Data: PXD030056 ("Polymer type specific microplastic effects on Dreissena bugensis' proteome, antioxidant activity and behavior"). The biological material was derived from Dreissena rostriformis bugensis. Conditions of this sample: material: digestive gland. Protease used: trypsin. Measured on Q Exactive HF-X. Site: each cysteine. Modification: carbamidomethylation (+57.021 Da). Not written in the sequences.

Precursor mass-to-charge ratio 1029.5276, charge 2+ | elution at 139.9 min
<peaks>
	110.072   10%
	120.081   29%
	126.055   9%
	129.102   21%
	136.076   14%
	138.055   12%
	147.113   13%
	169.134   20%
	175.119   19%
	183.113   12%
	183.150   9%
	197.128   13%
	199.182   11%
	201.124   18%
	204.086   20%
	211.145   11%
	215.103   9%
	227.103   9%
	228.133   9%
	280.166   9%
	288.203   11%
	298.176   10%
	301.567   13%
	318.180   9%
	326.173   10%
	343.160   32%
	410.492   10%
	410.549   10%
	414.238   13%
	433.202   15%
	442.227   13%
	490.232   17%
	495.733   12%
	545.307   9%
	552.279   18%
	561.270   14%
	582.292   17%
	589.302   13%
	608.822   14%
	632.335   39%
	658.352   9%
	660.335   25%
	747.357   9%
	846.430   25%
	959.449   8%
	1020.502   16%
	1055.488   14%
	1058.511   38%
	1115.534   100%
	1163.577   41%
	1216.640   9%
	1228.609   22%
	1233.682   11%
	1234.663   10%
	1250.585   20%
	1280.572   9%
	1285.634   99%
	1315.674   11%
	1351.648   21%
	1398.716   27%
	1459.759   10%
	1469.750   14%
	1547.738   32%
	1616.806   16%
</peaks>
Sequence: AGVDVFAIGIGPN[+0.9840]VDSQELR, 98%
Mods: deamidation on N13
Theoretical neutral mass: 2057.0429 Da
Share of listed intensity explained: 48%
Protein: VWFA domain-containing protein (DPMN_108701, A0A9D4QMB7)
Matched peaks:
175.12  y1
288.20  y2
545.31  y4
632.34  y5
747.36  y6
846.43  y7
1058.51  y9
1115.53  y10
1228.61  y11
1285.63  y12
1398.72  y13
1469.75  y14
1616.81  y15
228.13  b3
343.16  b4
442.23  b5
589.30  b6
660.34  b7
215.10  int VD
318.18  int VFA
120.08  imm(F)